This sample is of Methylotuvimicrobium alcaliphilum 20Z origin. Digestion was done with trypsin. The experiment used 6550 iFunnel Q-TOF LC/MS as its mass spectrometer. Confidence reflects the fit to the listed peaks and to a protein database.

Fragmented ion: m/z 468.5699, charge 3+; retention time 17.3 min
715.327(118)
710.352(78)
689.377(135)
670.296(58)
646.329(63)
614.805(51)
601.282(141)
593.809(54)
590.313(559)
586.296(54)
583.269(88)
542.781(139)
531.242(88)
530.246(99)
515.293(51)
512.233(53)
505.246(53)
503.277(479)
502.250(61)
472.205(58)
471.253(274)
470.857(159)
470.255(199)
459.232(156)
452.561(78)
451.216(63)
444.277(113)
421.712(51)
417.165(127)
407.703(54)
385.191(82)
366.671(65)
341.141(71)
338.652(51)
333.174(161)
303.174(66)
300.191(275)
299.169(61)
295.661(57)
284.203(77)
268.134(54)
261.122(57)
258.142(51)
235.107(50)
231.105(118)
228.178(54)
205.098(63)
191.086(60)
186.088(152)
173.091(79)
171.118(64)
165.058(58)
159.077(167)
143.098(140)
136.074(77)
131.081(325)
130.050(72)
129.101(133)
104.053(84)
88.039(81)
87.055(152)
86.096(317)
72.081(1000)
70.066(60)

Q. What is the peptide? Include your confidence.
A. SAEELANVSGIGEK - 99%

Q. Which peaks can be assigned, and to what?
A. 72.081 = imm(V); 86.096 = imm(L/I); 87.055 = imm(N); 129.101 = y1-H2O; 131.081 = a2; 159.077 = b2; 186.088 = int. AN; 258.142 = y2-H2O; 295.661 = y6++; 299.169 = int. LAN; 333.174 = y3; 417.165 = b4; 502.250 = a5; 503.277 = y5; 512.233 = b5-H2O; 530.246 = b5; 583.269 = b6-H2O; 590.313 = y6; 601.282 = b6; 614.805 = y12-NH3++; 689.377 = y7; 715.327 = b7

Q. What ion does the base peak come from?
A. For m/z 72.081, the assignment is imm(V): the immonium ion of valine.

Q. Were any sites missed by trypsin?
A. None present.

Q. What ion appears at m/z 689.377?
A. You are looking at y7 at m/z 689.377, which corresponds to the last 7 residues (VSGIGEK), charge 1+.

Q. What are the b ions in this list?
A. b2, b4, b5, b6 and b7.